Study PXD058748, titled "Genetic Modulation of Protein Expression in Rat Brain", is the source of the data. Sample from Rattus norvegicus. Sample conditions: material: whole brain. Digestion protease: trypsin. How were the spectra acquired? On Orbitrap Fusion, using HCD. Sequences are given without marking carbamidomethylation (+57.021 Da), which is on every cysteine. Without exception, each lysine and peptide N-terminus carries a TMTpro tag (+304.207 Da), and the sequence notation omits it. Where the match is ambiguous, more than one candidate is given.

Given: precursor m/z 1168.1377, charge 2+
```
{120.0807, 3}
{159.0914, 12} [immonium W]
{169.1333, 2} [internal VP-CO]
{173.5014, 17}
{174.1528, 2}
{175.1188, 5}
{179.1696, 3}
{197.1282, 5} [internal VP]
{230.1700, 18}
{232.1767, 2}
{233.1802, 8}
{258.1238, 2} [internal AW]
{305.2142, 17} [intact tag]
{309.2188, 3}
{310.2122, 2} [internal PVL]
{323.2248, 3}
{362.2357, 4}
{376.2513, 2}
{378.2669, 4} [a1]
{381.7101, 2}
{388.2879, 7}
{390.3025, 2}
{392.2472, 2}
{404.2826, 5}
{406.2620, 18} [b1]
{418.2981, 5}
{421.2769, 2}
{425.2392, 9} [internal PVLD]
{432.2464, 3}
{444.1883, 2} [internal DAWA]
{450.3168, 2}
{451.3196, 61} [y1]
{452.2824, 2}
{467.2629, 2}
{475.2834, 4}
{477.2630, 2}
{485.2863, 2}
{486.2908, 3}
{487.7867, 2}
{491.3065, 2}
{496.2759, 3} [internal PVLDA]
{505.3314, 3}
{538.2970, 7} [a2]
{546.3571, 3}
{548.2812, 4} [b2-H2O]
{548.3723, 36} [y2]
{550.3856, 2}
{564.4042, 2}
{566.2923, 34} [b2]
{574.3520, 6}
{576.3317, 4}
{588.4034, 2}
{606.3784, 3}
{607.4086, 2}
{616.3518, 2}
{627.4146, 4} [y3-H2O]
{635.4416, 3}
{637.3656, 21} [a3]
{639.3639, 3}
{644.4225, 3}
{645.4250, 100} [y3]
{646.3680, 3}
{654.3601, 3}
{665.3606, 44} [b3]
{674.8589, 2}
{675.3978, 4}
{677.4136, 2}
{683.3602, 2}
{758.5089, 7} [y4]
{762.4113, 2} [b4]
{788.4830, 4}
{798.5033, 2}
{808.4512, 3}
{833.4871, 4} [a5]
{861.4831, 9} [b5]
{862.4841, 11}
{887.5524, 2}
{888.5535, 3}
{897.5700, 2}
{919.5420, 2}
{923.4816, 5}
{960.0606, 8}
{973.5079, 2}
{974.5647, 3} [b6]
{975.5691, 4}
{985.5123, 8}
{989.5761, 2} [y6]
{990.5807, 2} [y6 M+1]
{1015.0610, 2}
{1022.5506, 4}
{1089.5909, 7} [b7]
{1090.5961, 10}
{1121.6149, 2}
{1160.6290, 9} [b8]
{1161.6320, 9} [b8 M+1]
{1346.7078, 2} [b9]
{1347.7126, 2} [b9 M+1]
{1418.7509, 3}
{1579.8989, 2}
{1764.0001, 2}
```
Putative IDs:
1. TCVPVLDAWACLPPK (firm, 99%)
Mods: only the fixed ones | Molecular formula: C94[13C]14H173N21[15N]4O27S2 | Theoretical neutral mass: 2334.2725 Da | Precursor error: -5.0 ppm | Explained intensity: 64% | Bond coverage: 13 of 14 | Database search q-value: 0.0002 | Measured neutral mass: 2334.261 Da | Order not fixed by the main ion series: A10-C11